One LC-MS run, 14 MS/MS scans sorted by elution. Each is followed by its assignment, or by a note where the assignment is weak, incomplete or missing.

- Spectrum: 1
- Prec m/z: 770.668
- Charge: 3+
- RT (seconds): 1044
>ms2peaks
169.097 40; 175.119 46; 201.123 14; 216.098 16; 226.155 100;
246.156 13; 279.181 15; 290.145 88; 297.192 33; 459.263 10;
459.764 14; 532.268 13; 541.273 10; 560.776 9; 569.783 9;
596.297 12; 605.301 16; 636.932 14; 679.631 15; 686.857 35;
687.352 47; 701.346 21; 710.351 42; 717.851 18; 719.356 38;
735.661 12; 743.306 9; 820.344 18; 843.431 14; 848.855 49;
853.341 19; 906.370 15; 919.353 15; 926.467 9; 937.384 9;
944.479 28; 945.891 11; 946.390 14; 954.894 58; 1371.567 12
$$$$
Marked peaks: 175.12: y1 +R, 290.15: y2 +D, 853.34: y8, 169.10: b2 +AP, 297.19: b3 +K, 279.18: b3-18
Candidates:
1. APKPDGPGGGPGGSHM[Carbamidomethyl]GGNYGDDR (0.15)
2. APKPDGPGGGPGGSH[Carbamidomethyl]MGGNYGDDR (0.15)

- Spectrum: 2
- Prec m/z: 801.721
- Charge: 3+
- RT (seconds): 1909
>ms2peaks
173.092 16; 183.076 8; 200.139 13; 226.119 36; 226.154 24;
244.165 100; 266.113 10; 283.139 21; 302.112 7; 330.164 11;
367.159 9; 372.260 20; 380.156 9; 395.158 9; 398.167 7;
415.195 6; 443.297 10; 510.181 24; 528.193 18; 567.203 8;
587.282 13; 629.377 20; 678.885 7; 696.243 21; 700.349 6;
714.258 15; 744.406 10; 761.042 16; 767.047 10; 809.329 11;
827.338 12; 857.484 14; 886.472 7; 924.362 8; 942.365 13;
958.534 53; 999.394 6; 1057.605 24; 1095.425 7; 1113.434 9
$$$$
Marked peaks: no ion series assigned
Candidates: no confident match

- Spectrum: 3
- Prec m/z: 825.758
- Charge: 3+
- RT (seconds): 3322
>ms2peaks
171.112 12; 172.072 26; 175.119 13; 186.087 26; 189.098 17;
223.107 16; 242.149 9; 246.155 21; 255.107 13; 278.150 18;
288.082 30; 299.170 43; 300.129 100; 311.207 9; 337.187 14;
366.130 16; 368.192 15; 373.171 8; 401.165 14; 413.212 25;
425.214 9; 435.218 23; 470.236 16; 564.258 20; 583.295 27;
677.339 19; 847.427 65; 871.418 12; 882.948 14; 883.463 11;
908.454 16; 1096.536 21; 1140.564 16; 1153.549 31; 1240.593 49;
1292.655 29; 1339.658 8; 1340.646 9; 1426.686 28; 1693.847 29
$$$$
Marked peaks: 435.22: y5, 564.26: y6 +E, 677.34: y7 +L, 871.42: y9 +GH, 1096.54: y11 +PQ, 1153.55: y12 +G, 1240.59: y13 +S, 1339.66: y14 +V, 1426.69: y15 +S, 1693.85: y18 +PGL, 847.43: y18^2, 882.95: y19^2 +A, 172.07: b2 +[Carbamidomethyl]-GG, 300.13: b3 +Q, 413.21: b4 +I, 470.24: b5 +G, 171.11: internal IG, 186.09: internal GQ, 242.15: internal QI, 299.17: internal GQI
Candidates:
1. [Carbamidomethyl]-GGQIGLQAPGLSVSGPQGHLESGSGK (0.75)

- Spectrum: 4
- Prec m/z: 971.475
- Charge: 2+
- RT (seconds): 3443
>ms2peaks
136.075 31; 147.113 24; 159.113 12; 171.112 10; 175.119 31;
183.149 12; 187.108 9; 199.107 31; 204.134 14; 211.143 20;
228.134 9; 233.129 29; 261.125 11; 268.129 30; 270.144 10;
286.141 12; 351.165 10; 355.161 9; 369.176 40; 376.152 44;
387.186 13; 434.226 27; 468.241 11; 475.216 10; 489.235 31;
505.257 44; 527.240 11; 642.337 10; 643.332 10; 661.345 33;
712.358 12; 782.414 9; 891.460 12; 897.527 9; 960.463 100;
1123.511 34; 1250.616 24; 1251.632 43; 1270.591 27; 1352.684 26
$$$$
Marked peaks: 147.11: y1 +K, 434.23: y3 +TE[Carbamidomethyl], 505.26: y4 +A, 661.35: y6 +GV, 960.46: y9 +PSD, 1123.51: y10 +Y, 1270.59: y11 +F, 187.11: b2 +SV, 643.33: y6-18, 159.11: a2, 228.13: internal GVA, 268.13: internal PTS-18, 286.14: internal PTS, 387.19: internal PTST, 136.08: imm(Y)
Candidates:
1. SVPTSTVFYPSDGVATE[Carbamidomethyl]K (0.25)
2. SVPTSTVFYPSDGVATEK[Carbamidomethyl] (0.15)

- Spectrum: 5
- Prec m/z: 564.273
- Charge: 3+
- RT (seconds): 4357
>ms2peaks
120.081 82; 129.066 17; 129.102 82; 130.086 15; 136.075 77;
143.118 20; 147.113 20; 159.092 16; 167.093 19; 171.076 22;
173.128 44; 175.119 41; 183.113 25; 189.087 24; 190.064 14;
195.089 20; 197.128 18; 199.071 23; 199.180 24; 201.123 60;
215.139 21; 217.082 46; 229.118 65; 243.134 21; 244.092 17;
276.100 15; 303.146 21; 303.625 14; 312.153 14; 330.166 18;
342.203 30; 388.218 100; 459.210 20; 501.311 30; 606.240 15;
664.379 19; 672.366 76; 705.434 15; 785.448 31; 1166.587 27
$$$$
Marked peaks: 175.12: y1 +R, 501.31: y4 +NLV, 664.38: y5 +Y, 1166.59: y9, 190.06: a1, 303.15: a2, 120.08: imm(F), 136.08: imm(Y)
Candidates:
1. [Carbamidomethyl]-C[Carbamidomethyl]LGHPEEFYNLVR (0.25)
2. C[Carbamidomethyl]LGH[Carbamidomethyl]PEEFYNLVR (0.10)

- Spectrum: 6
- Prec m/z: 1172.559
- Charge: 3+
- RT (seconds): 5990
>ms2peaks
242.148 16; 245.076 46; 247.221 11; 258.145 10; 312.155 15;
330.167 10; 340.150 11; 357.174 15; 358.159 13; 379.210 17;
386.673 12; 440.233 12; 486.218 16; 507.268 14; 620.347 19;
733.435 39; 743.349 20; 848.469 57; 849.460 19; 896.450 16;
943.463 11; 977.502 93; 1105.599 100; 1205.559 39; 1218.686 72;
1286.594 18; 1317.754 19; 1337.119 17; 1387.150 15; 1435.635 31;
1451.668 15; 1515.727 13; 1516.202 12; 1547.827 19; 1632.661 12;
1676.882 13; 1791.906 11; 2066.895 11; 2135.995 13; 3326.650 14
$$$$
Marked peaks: 379.21: y3 +GFR, 507.27: y4 +Q, 620.35: y5 +I, 733.44: y6 +I, 848.47: y7 +D, 977.50: y8 +E, 1105.60: y9 +K, 1218.69: y10 +L, 1317.75: y11 +V, 1547.83: y13 +TE, 1676.88: y14 +E, 1791.91: y15 +D, 896.45: y15^2, 1205.56: y20^2, 1387.15: y23^2 +TVY, 1451.67: y24^2 +E, 1515.73: y25^2 +K, 245.08: b2 +ED, 358.16: b3 +I, 486.22: b4 +Q, 743.35: b6 +KE, 943.46: b8 +TV, 340.15: b3-18, 330.17: a3, 242.15: internal IQ, 258.15: internal KE, 357.17: internal DIQ
Candidates:
1. EDIQKETVYC[Carbamidomethyl]LN[Deamidated]DDDETEVLKEDIIQGFR (0.60)
2. EDIQKETVYC[Carbamidomethyl]LNDDDETEVLKEDIIQGFR isolated at M+1 (0.15)

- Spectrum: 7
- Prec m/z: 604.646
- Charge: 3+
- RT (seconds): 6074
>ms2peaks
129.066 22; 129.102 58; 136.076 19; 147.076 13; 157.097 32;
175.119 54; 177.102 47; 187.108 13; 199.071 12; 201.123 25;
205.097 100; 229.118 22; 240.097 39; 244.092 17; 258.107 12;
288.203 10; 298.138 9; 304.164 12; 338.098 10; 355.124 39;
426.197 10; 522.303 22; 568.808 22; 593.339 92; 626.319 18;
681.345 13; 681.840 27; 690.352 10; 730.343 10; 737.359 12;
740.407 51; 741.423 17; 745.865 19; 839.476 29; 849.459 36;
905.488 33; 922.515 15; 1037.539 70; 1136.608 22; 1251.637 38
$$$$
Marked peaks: 175.12: y1 +R, 1037.54: y9, 205.10: b1 +[Carbamidomethyl]-F, 304.16: b2 +V, 177.10: a1
Candidates:
1. [Carbamidomethyl]-FVREWSSLTAM[Oxidation]KQR (0.30)

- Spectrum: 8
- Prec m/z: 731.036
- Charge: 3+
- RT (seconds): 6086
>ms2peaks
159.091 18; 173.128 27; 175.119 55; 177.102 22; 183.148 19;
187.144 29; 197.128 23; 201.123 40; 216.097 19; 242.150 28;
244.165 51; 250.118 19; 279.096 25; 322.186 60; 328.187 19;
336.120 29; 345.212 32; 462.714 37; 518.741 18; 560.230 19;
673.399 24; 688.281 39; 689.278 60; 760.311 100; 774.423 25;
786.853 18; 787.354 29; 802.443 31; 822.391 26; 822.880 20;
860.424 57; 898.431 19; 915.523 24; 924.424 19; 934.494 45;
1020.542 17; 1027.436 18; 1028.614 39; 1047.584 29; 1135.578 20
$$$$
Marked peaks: 244.17: y2 +PK, 345.21: y3 +T, 934.49: y8, 1047.58: y9 +L, 560.23: b4, 689.28: b5 +E, 760.31: b6 +A, 328.19: y3-17, 1027.44: b9-18, 177.10: a1
Candidates:
1. [Carbamidomethyl]-FPEEEAPSTVLSQNLFTPK (0.40)

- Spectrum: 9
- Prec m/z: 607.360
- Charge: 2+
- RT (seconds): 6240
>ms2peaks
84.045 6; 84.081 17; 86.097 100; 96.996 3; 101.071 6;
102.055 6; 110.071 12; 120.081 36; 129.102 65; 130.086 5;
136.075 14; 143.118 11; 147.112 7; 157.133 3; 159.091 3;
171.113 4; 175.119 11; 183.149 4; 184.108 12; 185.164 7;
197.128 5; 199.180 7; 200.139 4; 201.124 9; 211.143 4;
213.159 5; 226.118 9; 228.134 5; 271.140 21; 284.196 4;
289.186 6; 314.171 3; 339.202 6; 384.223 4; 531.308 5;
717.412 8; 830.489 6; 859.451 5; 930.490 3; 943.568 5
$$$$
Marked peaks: 147.11: y1 +K, 289.19: y3 +AA, 531.31: y5 +LE, 717.41: y7 +SV, 830.49: y8 +L, 271.14: b2 +[Carbamidomethyl]-VN, 384.22: b3 +L, 130.09: y1-17, 200.14: y2-18, 201.12: y2-17, 129.10: a1, 185.16: internal VL-28, 213.16: internal VL, 228.13: internal NL, 314.17: internal LEA, 84.05: imm(E-18), 84.08: imm(K-17), 86.10: imm(L/I), 102.06: imm(E)
Candidates:
1. [Carbamidomethyl]-VNLLSVLEAAK (0.70)

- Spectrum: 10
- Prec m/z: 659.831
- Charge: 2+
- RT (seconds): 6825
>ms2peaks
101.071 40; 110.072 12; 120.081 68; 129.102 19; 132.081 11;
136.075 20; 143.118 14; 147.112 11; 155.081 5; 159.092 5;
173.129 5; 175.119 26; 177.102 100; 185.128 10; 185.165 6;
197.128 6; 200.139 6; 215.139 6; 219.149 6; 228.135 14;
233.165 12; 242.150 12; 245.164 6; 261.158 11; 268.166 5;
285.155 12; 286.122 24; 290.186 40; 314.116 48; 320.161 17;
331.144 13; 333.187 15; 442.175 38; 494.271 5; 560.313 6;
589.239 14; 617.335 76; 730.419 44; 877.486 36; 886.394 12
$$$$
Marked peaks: 175.12: y1 +R, 333.19: y3 +AS, 560.31: y5 +NI, 617.34: y6 +G, 730.42: y7 +L, 877.49: y8 +F, 331.14: b3 +C[Carbamidomethyl]GL, 442.18: b4 +Q[Ammonia-loss], 589.24: b5 +F, 185.13: internal IA, 200.14: internal NI-28, 228.14: internal NI, 233.17: internal FL-28, 261.16: internal FL, 285.16: internal LGN, 120.08: imm(F)
Candidates:
1. C[Carbamidomethyl]GLQ[Ammonia-loss]FLGNIASR (0.70)

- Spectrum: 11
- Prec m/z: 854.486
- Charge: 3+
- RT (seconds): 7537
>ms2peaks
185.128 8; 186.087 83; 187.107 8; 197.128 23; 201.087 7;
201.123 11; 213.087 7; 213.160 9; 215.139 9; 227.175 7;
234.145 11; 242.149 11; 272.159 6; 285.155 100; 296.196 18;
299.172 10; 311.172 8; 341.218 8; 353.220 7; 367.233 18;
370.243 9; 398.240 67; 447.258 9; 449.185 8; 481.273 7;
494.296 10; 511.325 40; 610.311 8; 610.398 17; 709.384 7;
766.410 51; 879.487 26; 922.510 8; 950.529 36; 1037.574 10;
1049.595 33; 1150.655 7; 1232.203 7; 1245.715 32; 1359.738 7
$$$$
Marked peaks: 234.15: y2 +SK, 447.26: y4 +NV, 610.31: y5 +Y, 709.38: y6 +V, 766.41: y7 +G, 879.49: y8 +L, 950.53: y9 +A, 1049.60: y10 +V, 1245.72: y12 +PV, 1359.74: y13 +N, 186.09: b2 +[Carbamidomethyl]-GA, 285.16: b3 +V, 398.24: b4 +I, 511.33: b5 +L, 610.40: b6 +V, 370.24: a4, 185.13: internal IA, 187.11: internal VS, 197.13: internal PV, 201.12: internal SI, 213.16: internal VI, 227.18: internal IL, 242.15: internal ALG, 272.16: internal SIA, 296.20: internal PVV, 311.17: internal NPV, 341.22: internal VALG, 367.23: internal PVVA
Candidates:
1. [Carbamidomethyl]-GAVILVSSIAAYNPVVALGVYNVSK (0.75)

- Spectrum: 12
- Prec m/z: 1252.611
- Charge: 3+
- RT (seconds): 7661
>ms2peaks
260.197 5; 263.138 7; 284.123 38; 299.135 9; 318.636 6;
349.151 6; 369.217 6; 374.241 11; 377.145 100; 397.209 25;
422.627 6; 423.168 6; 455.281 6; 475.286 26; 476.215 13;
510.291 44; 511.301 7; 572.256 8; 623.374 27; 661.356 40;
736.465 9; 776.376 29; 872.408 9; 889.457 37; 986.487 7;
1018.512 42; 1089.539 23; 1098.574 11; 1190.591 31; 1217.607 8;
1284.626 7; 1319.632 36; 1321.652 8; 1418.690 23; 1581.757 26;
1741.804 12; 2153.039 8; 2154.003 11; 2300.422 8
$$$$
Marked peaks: 260.20: y2 +LK, 374.24: y3 +N, 475.29: y4 +T, 661.36: y6 +GE, 776.38: y7 +D, 889.46: y8 +L, 1018.51: y9 +E, 1089.54: y10 +A, 1190.59: y11 +T, 1319.63: y12 +E, 1418.69: y13 +V, 1581.76: y14 +Y, 1741.80: y15 +C[Carbamidomethyl], 2153.04: y19, 377.15: b3 +NDF, 476.22: b4 +V, 872.41: b8, 1098.57: b10 +LL, 349.15: a3, 263.14: internal YV, 284.12: internal PAD, 299.14: internal PNS, 397.21: internal PADI, 423.17: internal C[Carbamidomethyl]YV, 510.29: internal PADIL, 623.37: internal PADILL
Candidates:
1. NDFVPADILLLSSSEPNSLC[Carbamidomethyl]YVETAELDGETNLK isolated at M+2 (0.95)
Chemical formula: C163H257N39O60S; Matched intensity: 87%; Source protein: Phospholipid-transporting ATPase IC (ATP8B1, O43520); Species: Homo sapiens; Order taken from the database: N1-F3, P5-I8, L11-E15, P16-L19, G29-E30, L33-K34

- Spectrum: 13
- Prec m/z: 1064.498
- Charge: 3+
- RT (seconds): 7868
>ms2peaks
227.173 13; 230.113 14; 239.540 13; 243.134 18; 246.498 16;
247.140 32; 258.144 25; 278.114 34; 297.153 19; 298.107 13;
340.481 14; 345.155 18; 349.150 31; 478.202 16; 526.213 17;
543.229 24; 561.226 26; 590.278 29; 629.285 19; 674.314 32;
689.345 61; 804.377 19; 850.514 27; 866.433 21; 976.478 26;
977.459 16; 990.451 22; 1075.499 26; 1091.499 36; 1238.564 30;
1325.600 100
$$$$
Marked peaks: 590.28: y5, 689.35: y6 +V, 804.38: y7 +D, 990.45: y8 +W, 1091.50: y9 +T, 1238.56: y10 +F, 1325.60: y11 +S, 976.48: b9, 561.23: b5-18, 674.31: b6-18, 243.13: internal IE, 258.14: internal AVS, 278.11: internal YN, 349.15: internal SFN
Candidates:
1. ESFNTIGNIEEIAYNAVSFTWDVNEEAK isolated at M+1 (0.45)
2. ESFNTIGN[Deamidated]IEEIAYNAVSFTWDVNEEAK (0.35)
3. ESFNTIGNIEEIAYN[Deamidated]AVSFTWDVNEEAK (0.05)
Source protein: Grainyhead-like protein 2 homolog (GRHL2, Q6ISB3); Species: Homo sapiens

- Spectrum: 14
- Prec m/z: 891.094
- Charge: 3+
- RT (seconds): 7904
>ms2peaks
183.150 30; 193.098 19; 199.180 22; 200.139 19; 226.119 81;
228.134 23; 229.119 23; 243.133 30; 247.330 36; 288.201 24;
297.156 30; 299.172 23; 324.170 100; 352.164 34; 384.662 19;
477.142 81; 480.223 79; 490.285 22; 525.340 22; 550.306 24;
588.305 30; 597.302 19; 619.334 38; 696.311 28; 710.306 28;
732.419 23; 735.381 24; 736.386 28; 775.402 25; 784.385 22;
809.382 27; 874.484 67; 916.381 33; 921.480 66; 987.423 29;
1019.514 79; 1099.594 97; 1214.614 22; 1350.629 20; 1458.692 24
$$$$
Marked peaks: 490.29: y4, 619.33: y5 +E, 732.42: y6 +L, 874.48: y8 +AA, 1099.59: y10 +PQ, 550.31: y10^2, 1214.61: y11 +D, 1458.69: y13 +DE, 352.16: b2 +[Carbamidomethyl]-FF, 480.22: b3 +Q, 916.38: b7, 987.42: b8 +A, 696.31: b5-18, 324.17: a2, 226.12: internal PQ, 229.12: internal ID, 243.13: internal LE, 297.16: internal PQA
Candidates:
1. [Carbamidomethyl]-FFQSFSDALIDEDPQAALEELTK (0.75)

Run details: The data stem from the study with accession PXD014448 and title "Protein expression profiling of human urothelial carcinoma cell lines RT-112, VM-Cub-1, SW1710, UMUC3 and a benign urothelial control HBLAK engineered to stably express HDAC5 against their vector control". Taxonomy: Homo sapiens. Cells lysed in urea/thiourea/CHAPS buffer, proteins stacked in acrylamide gel, in-gel trypsin digestion; label-free LC-MS on Ultimate 3000 RSLC with 2 h gradient and Q Exactive Plus, data-dependent top10; MaxQuant LFQ. Sample conditions: strain: RT-112; material: cultured cells; genotype: HDAC5 overexpression (lentiviral); health: urothelial carcinoma; medium: DMEM GlutaMAX with 10% fetal calf serum. enzyme=trypsin. The fragmentation method was HCD.